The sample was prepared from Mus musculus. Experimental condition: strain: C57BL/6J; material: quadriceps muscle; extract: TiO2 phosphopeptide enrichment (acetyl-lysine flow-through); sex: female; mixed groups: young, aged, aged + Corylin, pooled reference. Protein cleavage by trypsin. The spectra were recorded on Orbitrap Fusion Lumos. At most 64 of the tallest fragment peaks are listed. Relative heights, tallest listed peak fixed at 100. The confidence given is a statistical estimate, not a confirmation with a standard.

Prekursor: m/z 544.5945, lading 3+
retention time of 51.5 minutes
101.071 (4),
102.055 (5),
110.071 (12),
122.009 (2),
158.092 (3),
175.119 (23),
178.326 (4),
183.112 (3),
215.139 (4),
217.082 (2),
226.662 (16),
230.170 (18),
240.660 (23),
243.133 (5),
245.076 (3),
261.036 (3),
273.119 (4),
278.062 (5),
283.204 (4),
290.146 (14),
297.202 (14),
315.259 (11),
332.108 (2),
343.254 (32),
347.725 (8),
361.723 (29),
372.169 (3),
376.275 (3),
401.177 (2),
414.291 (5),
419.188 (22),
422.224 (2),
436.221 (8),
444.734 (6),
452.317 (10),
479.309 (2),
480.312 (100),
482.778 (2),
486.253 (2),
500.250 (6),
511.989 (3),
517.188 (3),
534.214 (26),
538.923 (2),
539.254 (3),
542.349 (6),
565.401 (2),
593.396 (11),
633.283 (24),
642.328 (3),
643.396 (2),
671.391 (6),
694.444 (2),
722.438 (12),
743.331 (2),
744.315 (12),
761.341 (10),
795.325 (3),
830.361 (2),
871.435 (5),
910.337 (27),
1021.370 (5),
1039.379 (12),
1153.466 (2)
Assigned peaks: 175.12: y1, 290.15: y2, 419.19: y3, 534.21: y4, 633.28: y5, 761.34: y6, 910.34: y7, 1039.38: y8, 343.25: b1, 480.31: b2, 240.66: b2^2, 593.40: b3, 297.20: b3^2, 722.44: b4, 361.72: b4^2, 871.44: b5, 436.22: b5^2, 500.25: b6^2, 158.09: y1-NH3, 273.12: y2-NH3, 401.18: y3-H2O, 517.19: y4-NH3, 743.33: y6-H2O, 744.32: y6-NH3, 372.17: y6-H2O^2, 1021.37: y8-H2O, 315.26: a1, 452.32: a2, 565.40: a3, 694.44: a4, 538.92: p-NH3^3, 215.14: internal LE-CO, 217.08: internal DE-CO, 243.13: internal LE, 245.08: internal DE, 278.06: internal C(+45.99)Q, 101.07: Imm-Q, 102.06: Imm-E, 110.07: Imm-H, 230.17: intact tag, 539.25: p-NH3^3 iso1
Potential peptides:
* (+229.16)-IHLEC(+45.99)QVDEDR	0.99
Chemical formula: C64[13C]4H111N18[15N]O23S2
Theoretical neutral mass: 1630.7646 Da
From protein: Titin (Ttn, A2ASS6)
Position in protein: 4549-4559
Neutral mass: 1630.762 Da